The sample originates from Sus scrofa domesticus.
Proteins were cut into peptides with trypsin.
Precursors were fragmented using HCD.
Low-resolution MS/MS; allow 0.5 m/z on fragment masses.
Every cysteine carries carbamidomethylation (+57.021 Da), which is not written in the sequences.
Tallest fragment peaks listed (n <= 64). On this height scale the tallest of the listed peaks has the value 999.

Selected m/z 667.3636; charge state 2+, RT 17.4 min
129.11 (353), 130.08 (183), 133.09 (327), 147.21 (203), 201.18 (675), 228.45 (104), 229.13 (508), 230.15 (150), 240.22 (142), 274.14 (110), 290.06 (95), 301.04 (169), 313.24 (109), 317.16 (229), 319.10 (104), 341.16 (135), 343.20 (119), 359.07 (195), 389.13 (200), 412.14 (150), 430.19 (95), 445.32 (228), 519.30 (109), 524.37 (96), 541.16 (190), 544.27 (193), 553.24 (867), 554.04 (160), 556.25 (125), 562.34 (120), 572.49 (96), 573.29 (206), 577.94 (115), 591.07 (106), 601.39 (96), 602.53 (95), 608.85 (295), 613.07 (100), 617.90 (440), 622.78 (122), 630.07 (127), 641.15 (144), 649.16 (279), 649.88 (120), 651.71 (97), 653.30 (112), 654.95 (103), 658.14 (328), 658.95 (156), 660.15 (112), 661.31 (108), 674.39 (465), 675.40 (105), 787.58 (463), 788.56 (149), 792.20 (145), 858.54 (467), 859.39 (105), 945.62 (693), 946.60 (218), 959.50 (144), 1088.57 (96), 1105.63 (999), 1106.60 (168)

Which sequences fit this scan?
#1 VECSALTQKGLK (prob. 99%)

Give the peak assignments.
129.11 y1-H2O, 147.21 y1, 201.18 a2, 229.13 b2, 317.16 y3, 389.13 b3, 445.32 y4, 519.30 a5, 553.24 y10++, 573.29 y5, 617.90 y11++, 658.14 p-H2O++, 674.39 y6, 675.40 y6 M+1, 787.58 y7, 788.56 y7 M+1, 858.54 y8, 859.39 y8 M+1, 945.62 y9, 946.60 y9 M+1, 1088.57 y10-NH3, 1105.63 y10, 1106.60 y10 M+1

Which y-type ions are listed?
y1, y3, y4, y5, y6, y7, y8, y9, y10 and y11.